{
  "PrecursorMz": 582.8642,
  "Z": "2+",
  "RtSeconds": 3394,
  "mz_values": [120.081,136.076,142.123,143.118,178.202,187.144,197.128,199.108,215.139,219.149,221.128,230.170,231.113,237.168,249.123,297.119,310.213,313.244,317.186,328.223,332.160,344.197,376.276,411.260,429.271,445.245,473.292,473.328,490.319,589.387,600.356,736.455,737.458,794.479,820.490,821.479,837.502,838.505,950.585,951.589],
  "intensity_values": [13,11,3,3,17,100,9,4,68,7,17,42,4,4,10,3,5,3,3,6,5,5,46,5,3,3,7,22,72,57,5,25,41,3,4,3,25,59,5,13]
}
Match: TLITFVNK[+229.1629] 99%
Monoisotopic mass: 1163.7117 Da
Matched intensity: 70%
Backbone bonds with an ion: 6 of 7
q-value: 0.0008
Precursor neutral mass: 1163.714 Da
Interpreted peaks: a2 = 187.14, y2 = 490.32, b2 = 215.14, y3 = 589.39, y1 = 376.28, whole tag = 230.17, y5 = 837.50, y4 = 736.46, int. TF-CO = 221.13, Imm-F = 120.08, int. TF = 249.12, b2-H2O = 197.13, y2-NH3 = 473.29, b3 = 328.22, b4-H2O = 411.26, b3-H2O = 310.21, y6 = 950.59, int. TF-H2O = 231.11, b4 = 429.27

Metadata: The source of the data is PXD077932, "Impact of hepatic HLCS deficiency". The sample under study is from Mus musculus. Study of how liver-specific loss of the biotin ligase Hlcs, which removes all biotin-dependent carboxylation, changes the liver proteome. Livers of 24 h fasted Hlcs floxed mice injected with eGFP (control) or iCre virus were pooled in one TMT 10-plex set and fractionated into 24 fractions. Conditions of this sample: run type: fraction series; material: liver; genotype: Hlcs floxed; time: 24 h fasted; tmt mix: eGFP-injected control and iCre-injected Hlcs liver knockout; fraction: 7. Enzyme used for proteolysis: trypsin. Peptides were fragmented with HCD and the spectra were recorded on Orbitrap Fusion Lumos.